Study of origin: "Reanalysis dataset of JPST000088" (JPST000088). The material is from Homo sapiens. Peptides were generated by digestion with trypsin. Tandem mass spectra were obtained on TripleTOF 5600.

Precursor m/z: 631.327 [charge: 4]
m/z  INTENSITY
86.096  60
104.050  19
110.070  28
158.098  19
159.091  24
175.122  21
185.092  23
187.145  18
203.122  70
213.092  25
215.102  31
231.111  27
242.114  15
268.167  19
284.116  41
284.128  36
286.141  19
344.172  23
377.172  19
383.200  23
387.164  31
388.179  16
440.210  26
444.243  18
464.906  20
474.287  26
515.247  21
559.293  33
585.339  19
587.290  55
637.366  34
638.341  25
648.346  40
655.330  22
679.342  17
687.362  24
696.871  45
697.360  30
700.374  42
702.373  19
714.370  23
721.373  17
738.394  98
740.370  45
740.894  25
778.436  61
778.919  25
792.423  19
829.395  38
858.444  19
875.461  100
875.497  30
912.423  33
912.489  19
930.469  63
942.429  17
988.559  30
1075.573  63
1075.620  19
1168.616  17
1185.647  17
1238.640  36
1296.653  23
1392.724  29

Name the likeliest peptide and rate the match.
* DPAVGFLETISPGYSIHTYLWR (confidence 95%)

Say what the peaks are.
Imm-L/I at 86.096, Imm-H at 110.070, Imm-W at 159.091, y1 at 175.122, a2 at 185.092, b2 at 213.092, internal-SPG at 242.114, internal-PAV at 268.167, b3 at 284.128, y2-NH3 at 344.172, b4 at 383.200, b5 at 440.210, y11+++ at 464.906, y3 at 474.287, a6 at 559.293, b6 at 587.290, y10++ at 648.346, internal-PGYSIH at 655.330, y11++ at 696.871, b7 at 700.374, y5-NH3 at 721.373, y5 at 738.394, y12++ at 740.370, b8 at 829.395, y6-NH3 at 858.444, y6 at 875.461, b9 at 930.469, y7 at 988.559, y8 at 1075.573, y9 at 1238.640, y11 at 1392.724